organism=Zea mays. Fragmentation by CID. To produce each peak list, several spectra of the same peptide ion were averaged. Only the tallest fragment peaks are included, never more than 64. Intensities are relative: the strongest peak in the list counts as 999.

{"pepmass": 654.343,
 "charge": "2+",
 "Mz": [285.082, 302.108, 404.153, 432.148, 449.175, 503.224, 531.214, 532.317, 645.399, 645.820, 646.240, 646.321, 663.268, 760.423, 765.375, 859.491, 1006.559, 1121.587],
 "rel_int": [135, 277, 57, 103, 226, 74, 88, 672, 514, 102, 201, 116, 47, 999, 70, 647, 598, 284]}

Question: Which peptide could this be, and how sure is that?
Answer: WDFVDLPIFR
Conf.: confident

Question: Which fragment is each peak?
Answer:
302.108,b2
449.175,b3
532.317,y4
645.399,y5
645.820,p-NH3++
646.321,p-NH3++ iso1
663.268,b5
760.423,y6
859.491,y7
1006.559,y8
1121.587,y9

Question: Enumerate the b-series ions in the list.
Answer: b2, b3 and b5.

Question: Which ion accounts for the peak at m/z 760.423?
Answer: The ion y6 gives the peak at m/z 760.423; it corresponds to the last 6 residues (DLPIFR), charge 1+.

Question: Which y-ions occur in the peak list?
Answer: y4, y5, y6, y7, y8 and y9.

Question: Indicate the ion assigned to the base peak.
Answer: The annotation at m/z 760.423 is y6, which stands for the last 6 residues (DLPIFR), charge 1+.